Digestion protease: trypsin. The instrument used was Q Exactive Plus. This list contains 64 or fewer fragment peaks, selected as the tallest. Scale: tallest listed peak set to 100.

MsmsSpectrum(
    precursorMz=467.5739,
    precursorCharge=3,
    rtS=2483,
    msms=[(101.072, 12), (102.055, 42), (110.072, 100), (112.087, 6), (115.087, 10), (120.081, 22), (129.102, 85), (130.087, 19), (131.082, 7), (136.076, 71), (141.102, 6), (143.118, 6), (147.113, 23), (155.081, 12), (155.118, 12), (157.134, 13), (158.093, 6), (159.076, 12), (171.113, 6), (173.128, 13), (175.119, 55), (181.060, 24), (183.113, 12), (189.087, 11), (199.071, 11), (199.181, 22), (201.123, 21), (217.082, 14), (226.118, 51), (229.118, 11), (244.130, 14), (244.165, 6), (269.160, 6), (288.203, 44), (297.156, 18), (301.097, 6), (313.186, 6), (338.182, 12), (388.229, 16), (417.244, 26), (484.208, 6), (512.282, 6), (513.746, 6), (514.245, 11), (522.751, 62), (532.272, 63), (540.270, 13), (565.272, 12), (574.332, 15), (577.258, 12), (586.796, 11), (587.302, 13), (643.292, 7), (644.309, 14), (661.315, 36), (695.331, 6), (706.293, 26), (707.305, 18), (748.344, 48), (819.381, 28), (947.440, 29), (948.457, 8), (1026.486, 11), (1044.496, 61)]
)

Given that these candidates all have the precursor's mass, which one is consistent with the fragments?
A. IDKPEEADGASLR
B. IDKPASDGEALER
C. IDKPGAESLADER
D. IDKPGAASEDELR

D, namely IDKPGAASEDELR. Matched b and y ion counts: 10 for A, 8 for B, 8 for C and 13 for D.

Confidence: secure
What each peak is: {"imm E": 102.055, "imm R-NH3": 112.087, "y1-NH3": 158.093, "y1": 175.119, "a2": 201.123, "int PGA": 226.118, "b2": 229.118, "y2": 288.203, "int PGAA": 297.156, "y3": 417.244, "y10-H2O++": 513.746, "y10++": 522.751, "y4": 532.272, "y11++": 586.796, "y11++ isotope": 587.302, "y12++": 644.309, "y5": 661.315, "y6": 748.344, "y7": 819.381, "y9": 947.440, "y10-H2O": 1026.486, "y10": 1044.496}